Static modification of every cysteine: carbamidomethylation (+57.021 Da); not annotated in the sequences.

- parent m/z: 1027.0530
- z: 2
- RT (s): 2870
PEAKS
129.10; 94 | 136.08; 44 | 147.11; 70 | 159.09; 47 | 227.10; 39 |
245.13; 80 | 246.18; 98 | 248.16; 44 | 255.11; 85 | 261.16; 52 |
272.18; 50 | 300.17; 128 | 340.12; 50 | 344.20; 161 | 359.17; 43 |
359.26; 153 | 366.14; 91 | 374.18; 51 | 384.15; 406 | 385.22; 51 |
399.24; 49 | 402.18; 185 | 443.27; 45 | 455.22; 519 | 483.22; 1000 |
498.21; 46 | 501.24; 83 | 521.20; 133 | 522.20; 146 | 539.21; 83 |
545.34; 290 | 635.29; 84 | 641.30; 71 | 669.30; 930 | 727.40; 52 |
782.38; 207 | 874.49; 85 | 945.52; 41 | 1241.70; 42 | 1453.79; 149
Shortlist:
* [+43.0058]-NPFVVPDAPKAPEVTTVTK (0.90)
Mass error: +1.1 ppm | Matched intensity: 16% | Bonds covered: 9 of 18 | Source protein: Titin (TTN, Q8WZ42) | Organism: Homo sapiens | Order not fixed by the main ion series: N1-P2, P6-D7, A8-K10, P12-V17
Identified fragments: 129.10 y1-H2O, 147.11 y1, 248.16 y2, 255.11 b2, 374.18 a3, 402.18 b3, 501.24 b4, 727.40 y14(2+), 874.49 y8, 945.52 y9, 1241.70 y12, 1453.79 y14

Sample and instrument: Organism(s): Homo sapiens. Conditions of this sample: clinical group: histologically normal; time: fetal; material: heart; extract: basic reversed-phase peptide fractionation; method: basic reversed-phase fractionation, LTQ Orbitrap Elite; fraction: 06. Enzyme used for proteolysis: trypsin. Acquired with HCD fragmentation.